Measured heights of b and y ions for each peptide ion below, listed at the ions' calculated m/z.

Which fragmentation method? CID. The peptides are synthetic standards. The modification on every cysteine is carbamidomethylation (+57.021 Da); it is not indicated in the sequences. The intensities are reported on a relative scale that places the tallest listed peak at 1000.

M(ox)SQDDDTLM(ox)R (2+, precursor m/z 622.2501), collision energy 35
175.119 ... 34 "y1" / 235.075 ... 265 "b2" / 322.154 ... 394 "y2" / 326.160 ... 18 "y5++" / 363.133 ... 228 "b3"
383.674 ... 4 "y6++" / 435.238 ... 395 "y3" / 441.187 ... 22 "y7++" / 478.160 ... 236 "b4" / 505.216 ... 249 "y8++"
536.286 ... 793 "y4" / 548.732 ... 108 "y9++" / 593.187 ... 365 "b5" / 651.313 ... 560 "y5" / 708.214 ... 247 "b6"
766.340 ... 703 "y6" / 809.262 ... 85 "b7" / 881.367 ... 1000 "y7" / 922.346 ... 91 "b8" / 1009.425 ... 476 "y8"
1069.381 ... 124 "b9" / 1096.458 ... 178 "y9"

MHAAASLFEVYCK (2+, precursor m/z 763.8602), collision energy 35
269.107 ... 349 "b2" / 285.129 ... 1 "b6++" / 307.143 ... 61 "y2" / 340.144 ... 238 "b3" / 411.181 ... 109 "b4"
423.197 ... 4 "y6++" / 470.207 ... 177 "y3" / 479.726 ... 2 "b9++" / 482.218 ... 198 "b5" / 523.255 ... 5 "y8++"
529.260 ... 14 "b10++" / 569.250 ... 180 "b6" / 569.275 ... 180 "y4" / 594.292 ... 3 "y10++" / 610.792 ... 6 "b11++"
682.334 ... 123 "b7" / 698.318 ... 451 "y5" / 698.340 ... 451 "y12++" / 829.403 ... 103 "b8" / 845.386 ... 286 "y6"
958.445 ... 258 "b9" / 958.470 ... 258 "y7" / 1045.502 ... 486 "y8" / 1057.514 ... 241 "b10" / 1116.539 ... 391 "y9"
1187.577 ... 471 "y10" / 1220.577 ... 106 "b11" / 1258.614 ... 1000 "y11" / 1380.608 ... 47 "b12" / 1395.673 ... 15 "y12"

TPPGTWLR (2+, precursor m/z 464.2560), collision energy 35
175.119 ... 12 "y1" / 199.108 ... 201 "b2" / 288.169 ... 9 "y4++" / 288.203 ... 9 "y2" / 296.160 ... 24 "b3"
316.679 ... 2 "y5++" / 353.182 ... 6 "b4" / 365.206 ... 588 "y6++" / 413.732 ... 388 "y7++" / 474.282 ... 21 "y3"
575.330 ... 24 "y4" / 632.352 ... 85 "y5" / 640.309 ... 5 "b6" / 729.404 ... 1000 "y6" / 753.393 ... 17 "b7"
826.457 ... 5 "y7"

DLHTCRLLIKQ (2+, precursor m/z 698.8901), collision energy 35
229.118 ... 4 "b2" / 275.171 ... 183 "y2" / 314.131 ... 2 "b5++" / 366.177 ... 93 "b3" / 388.255 ... 90 "y3"
392.182 ... 28 "b6++" / 448.724 ... 170 "b7++" / 467.225 ... 40 "b4" / 501.340 ... 30 "y4" / 505.266 ... 443 "b8++"
516.305 ... 24 "y8++" / 561.808 ... 563 "b9++" / 584.835 ... 420 "y9++" / 614.424 ... 33 "y5" / 625.856 ... 517 "b10++"
641.377 ... 1000 "y10++" / 770.525 ... 48 "y6" / 783.357 ... 58 "b6" / 896.441 ... 106 "b7" / 930.555 ... 125 "y7"
1009.525 ... 485 "b8" / 1031.603 ... 235 "y8" / 1122.609 ... 811 "b9" / 1168.662 ... 16 "y9" / 1250.704 ... 122 "b10"
1281.746 ... 1 "y10"